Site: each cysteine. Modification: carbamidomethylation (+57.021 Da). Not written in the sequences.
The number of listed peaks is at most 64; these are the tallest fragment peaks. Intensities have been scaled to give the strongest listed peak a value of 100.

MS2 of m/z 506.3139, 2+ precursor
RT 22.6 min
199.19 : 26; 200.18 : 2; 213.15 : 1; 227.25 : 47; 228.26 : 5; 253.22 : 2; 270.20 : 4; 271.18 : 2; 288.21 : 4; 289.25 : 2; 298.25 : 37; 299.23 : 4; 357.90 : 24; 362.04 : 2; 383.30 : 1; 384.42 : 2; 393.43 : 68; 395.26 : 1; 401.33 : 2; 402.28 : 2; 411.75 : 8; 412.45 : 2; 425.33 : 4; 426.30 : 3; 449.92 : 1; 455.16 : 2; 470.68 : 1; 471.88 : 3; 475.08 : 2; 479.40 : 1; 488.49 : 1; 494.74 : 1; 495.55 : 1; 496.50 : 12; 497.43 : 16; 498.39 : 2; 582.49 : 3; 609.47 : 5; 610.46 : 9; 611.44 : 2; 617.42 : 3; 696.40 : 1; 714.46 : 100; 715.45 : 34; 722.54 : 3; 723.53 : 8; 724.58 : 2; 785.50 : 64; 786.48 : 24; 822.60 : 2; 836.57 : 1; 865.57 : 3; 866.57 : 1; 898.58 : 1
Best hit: LLAPGTQAIK (confidence 99%)
PTMs: none; Elemental formula: C46H82N12O13; Precursor mass error: +0.8 ppm; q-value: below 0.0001; Residues whose order the peaks leave open: G5-I9
Fragment ions: 714.46 = y7; 393.43 = y8++; 785.50 = y8; 227.25 = b2; 298.25 = b3; 715.45 = y7 iso1; 199.19 = a2; 357.90 = y7++; 786.48 = y8 iso1; 497.43 = p-H2O++; 270.20 = a3; 865.57 = b9; 617.42 = y6; 866.57 = b9 iso1

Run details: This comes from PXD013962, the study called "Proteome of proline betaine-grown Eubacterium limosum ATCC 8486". Source organism: Eubacterium limosum. Sample details: strain: ATCC 8486; material: cells; medium: defined medium with 50 mM proline betaine; treatment: growth substrate proline betaine. The protease here was trypsin. Spectra were acquired on Orbitrap Fusion. Fragment tolerance: 0.5 m/z.